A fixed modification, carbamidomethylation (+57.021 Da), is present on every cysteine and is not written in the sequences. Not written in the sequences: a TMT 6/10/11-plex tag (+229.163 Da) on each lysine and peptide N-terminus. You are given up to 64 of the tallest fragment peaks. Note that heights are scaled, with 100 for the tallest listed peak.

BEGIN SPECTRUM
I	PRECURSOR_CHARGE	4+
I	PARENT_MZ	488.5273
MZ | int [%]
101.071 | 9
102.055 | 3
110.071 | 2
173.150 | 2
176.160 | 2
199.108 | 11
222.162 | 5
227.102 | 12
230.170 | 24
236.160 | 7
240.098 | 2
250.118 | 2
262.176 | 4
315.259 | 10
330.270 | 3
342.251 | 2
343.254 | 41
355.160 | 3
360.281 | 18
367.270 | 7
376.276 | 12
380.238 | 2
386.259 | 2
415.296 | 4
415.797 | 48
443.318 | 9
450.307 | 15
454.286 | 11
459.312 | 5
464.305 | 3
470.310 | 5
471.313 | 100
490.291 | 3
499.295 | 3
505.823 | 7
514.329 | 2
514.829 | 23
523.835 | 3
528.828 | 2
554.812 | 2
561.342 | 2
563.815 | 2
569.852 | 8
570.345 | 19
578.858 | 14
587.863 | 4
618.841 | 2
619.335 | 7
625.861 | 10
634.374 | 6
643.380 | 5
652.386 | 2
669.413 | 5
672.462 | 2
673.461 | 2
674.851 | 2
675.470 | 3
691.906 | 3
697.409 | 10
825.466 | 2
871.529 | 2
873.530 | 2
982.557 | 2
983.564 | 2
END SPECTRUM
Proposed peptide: LQPEQES(ph)PKK 0.99
Modified residues: phosphorylation on S7 | Chemical formula: C75[13C]12H147N17[15N]3O27P | Error: +0.3 ppm | Bonds covered: 8 of 9 | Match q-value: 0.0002 | Protein match: Apoptotic chromatin condensation inducer in the nucleus (Acin1, E9PST5) | Position in protein: 724-733 | Observed mass: 1950.080 Da | Order not shown by the fragments: P3-E4
Annotated peaks: imm. Q at 101.071, imm. E at 102.055, int PE-CO at 199.108, int PE at 227.102, whole tag at 230.170, a1 at 315.259, b1 at 343.254, int QPE at 355.160, y2++ at 367.270, y1 at 376.276, y3++ at 415.797, a2 at 443.318, y4-H3PO4++ at 450.307, b2-NH3 at 454.286, b2 at 471.313, y4-H2O++ at 490.291, y4++ at 499.295, y5-H3PO4++ at 514.829, y5-H2O++ at 554.812, y5++ at 563.815, y6-H3PO4++ at 578.858, y6-H2O++ at 618.841, y6-NH3++ at 619.335, y7-H3PO4++ at 643.380, a4 at 669.413, y8-H3PO4++ at 691.906, b4 at 697.409, b5 at 825.466

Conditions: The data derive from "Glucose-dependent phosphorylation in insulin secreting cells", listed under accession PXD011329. The analysed material came from Rattus norvegicus. Digestion enzyme: trypsin. Spectra from LTQ Orbitrap Elite.